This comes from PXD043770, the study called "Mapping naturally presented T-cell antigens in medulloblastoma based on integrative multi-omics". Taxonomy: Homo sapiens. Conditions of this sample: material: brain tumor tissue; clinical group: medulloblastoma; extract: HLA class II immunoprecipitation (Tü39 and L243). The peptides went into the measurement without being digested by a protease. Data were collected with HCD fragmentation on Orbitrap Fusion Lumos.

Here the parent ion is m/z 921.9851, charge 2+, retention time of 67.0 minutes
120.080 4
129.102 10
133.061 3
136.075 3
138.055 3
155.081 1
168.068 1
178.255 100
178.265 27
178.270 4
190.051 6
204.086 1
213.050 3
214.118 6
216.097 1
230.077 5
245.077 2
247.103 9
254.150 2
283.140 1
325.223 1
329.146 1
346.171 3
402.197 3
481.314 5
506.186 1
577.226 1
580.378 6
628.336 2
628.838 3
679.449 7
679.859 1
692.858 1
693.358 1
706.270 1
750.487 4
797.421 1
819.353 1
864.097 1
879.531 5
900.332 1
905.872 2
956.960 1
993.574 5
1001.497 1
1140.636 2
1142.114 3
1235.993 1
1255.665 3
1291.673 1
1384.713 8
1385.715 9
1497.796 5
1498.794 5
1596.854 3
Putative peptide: GPVKVVVAENFDEIVNN
Posterior probability: 99%
Molecular formula: C82H131N21O27
Calculated mass: 1841.9523 Da
Error: +1.8 ppm
Matched intensity: 35%
Backbone bonds with an ion: 14 of 16
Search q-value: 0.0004
Protein: Protein disulfide-isomerase A3 (PDIA3, P30101)
Protein positions: 376-392
Species: Homo sapiens
Stretches of unproven order: G1-P2, K4-V5
Ion assignments:
120.080,immonium F
133.061,y1
155.081,b2
230.077,y2-NH3
247.103,y2
254.150,b3
325.223,int PVK
329.146,y3-NH3
346.171,y3
481.314,b5
506.186,int ENFD
580.378,b6
628.336,b12^2
628.838,b12^2 13C
679.449,b7
692.858,b13^2
693.358,b13^2 13C
750.487,b8
879.531,b9
993.574,b10
1140.636,b11
1255.665,b12
1384.713,b13
1385.715,b13 13C
1497.796,b14
1498.794,b14 13C
1596.854,b15